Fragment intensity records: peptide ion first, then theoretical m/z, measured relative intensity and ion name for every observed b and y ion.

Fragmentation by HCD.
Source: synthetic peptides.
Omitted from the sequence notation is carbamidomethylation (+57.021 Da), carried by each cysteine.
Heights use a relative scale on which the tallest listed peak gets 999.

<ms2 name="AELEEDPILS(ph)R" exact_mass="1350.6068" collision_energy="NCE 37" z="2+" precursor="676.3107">
<mz>175.119 201.087 314.171 342.117 443.214 665.338 780.365 1038.450</mz>
<intensity>140 999 190 30 60 200 30 30</intensity>
<annotation>"y1" "b2" "b3" "y2" "b4" "y5" "y6" "y8"</annotation>
</ms2>

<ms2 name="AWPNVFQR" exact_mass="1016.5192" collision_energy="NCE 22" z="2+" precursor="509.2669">
<mz>258.124 380.709 450.246 473.748 549.314 663.357 760.410</mz>
<intensity>300 999 20 20 10 20 589</intensity>
<annotation>"b2" "y6++" "y3" "y7++" "y4" "y5" "y6"</annotation>
</ms2>

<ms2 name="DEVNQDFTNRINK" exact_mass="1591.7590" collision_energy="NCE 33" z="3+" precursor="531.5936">
<mz>147.113 245.077 261.156 322.696 344.145 373.219 374.240 446.754 504.267 530.341 568.296 625.318 644.384 674.852 739.373 745.432 892.500 1007.527 1135.585</mz>
<intensity>140 999 170 20 50 60 40 130 140 40 170 579 80 390 10 150 140 200 50</intensity>
<annotation>"y1" "b2" "y2" "y5++" "b3" "y6++" "y3" "y7++" "y8++" "y4" "y9++" "y10++" "y5" "y11++" "y12++" "y6" "y7" "y8" "y9"</annotation>
</ms2>

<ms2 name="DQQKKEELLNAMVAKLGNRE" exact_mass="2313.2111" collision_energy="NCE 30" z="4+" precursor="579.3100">
<mz>148.060 244.093 358.706 394.225 475.226 500.259 509.279 544.798 556.801 588.310 601.819 614.005 648.363 649.341 658.361 691.049 716.405 764.395 787.442 799.914</mz>
<intensity>749 375 250 125 874 250 250 375 250 999 999 125 250 375 749 250 250 250 375 125</intensity>
<annotation>"y1" "b2" "y6++" "y7++" "y4" "b8++" "y9++" "y10++" "b9++" "y5" "y11++" "b16+++" "y17+++" "b11++" "y12++" "y18+++" "y6" "b13++" "y7" "b14++"</annotation>
</ms2>

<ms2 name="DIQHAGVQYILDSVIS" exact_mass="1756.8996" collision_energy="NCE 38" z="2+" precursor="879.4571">
<mz>110.071 219.134 229.118 357.177 425.214 494.236 506.746 563.288 565.273 622.294 721.363 849.421 1012.485 1125.569 1238.653 1353.680 1440.712</mz>
<intensity>110 200 160 50 310 270 420 50 360 280 480 919 999 420 60 50 30</intensity>
<annotation>"immonium H" "y2" "b2" "b3" "b8++" "b4" "b9++" "b10++" "b5" "b6" "b7" "b8" "b9" "b10" "b11" "b12" "b13"</annotation>
</ms2>

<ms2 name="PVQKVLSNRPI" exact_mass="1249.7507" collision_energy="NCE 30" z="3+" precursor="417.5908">
<mz>132.102 197.128 227.145 229.155 276.679 325.187 333.221 385.256 453.282 463.793 499.299 527.822 552.350 577.356 586.331 699.415 798.483 926.578</mz>
<intensity>40 150 20 90 80 150 50 60 130 140 210 80 80 170 999 739 350 140</intensity>
<annotation>"y1" "b2" "b4++" "y2" "b5++" "b3" "b6++" "y3" "b4" "y8++" "y4" "y9++" "b5" "y10++" "y5" "y6" "y7" "y8"</annotation>
</ms2>

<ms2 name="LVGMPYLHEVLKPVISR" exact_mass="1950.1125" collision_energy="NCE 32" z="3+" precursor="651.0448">
<mz>175.119 213.160 262.151 270.181 286.182 375.235 401.222 474.303 520.827 571.356 589.356 645.898 699.451 727.430 775.956 812.535 841.477 869.987 911.604 919.521 1040.646 1177.705 1290.789</mz>
<intensity>30 230 20 500 40 20 20 10 20 300 230 130 110 60 999 140 40 609 140 90 140 140 20</intensity>
<annotation>"y1" "b2" "y2" "b3" "y5++" "y3" "b4" "y4" "y9++" "y5" "y10++" "y11++" "y6" "y12++" "y13++" "y7" "y14++" "y15++" "y8" "y16++" "y9" "y10" "y11"</annotation>
</ms2>

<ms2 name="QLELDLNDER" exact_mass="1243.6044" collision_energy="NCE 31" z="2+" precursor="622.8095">
<mz>175.119 242.150 304.162 371.193 419.188 437.717 533.231 646.315 761.342 874.427 1003.469 1116.553</mz>
<intensity>160 180 709 130 100 10 320 649 999 669 919 110</intensity>
<annotation>"y1" "b2" "y2" "b3" "y3" "y7++" "y4" "y5" "y6" "y7" "y8" "y9"</annotation>
</ms2>

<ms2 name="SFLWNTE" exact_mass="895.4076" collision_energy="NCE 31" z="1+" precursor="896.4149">
<mz>235.108 249.108 348.192 363.151 534.271 549.230 648.314 749.362</mz>
<intensity>999 130 839 110 260 70 90 60</intensity>
<annotation>"b2" "y2" "b3" "y3" "b4" "y4" "b5" "b6"</annotation>
</ms2>

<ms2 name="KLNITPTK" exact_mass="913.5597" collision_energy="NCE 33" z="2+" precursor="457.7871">
<mz>147.113 242.186 248.160 285.684 345.213 356.229 446.261 469.313 559.345 570.361 667.414 673.388 768.461 786.472</mz>
<intensity>492 79 190 32 999 63 333 95 79 238 32 492 95 460</intensity>
<annotation>"y1" "b2" "y2" "b5++" "y3" "b3" "y4" "b4" "y5" "b5" "b6" "y6" "b7" "y7"</annotation>
</ms2>

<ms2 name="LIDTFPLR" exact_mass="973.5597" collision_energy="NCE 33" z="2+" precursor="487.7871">
<mz>175.119 227.175 288.203 342.202 385.256 532.324 633.372 748.399 861.483</mz>
<intensity>197 81 35 23 128 93 325 999 128</intensity>
<annotation>"y1" "b2" "y2" "b3" "y3" "y4" "y5" "y6" "y7"</annotation>
</ms2>

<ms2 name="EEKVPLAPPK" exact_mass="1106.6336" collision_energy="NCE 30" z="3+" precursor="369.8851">
<mz>147.113 171.113 244.166 311.700 341.218 387.187 412.255 486.256 525.340 583.309 622.392 696.393</mz>
<intensity>120 90 609 50 999 30 340 120 20 40 50 10</intensity>
<annotation>"y1" "y3++" "y2" "y6++" "y3" "b3" "y4" "b4" "y5" "b5" "y6" "b6"</annotation>
</ms2>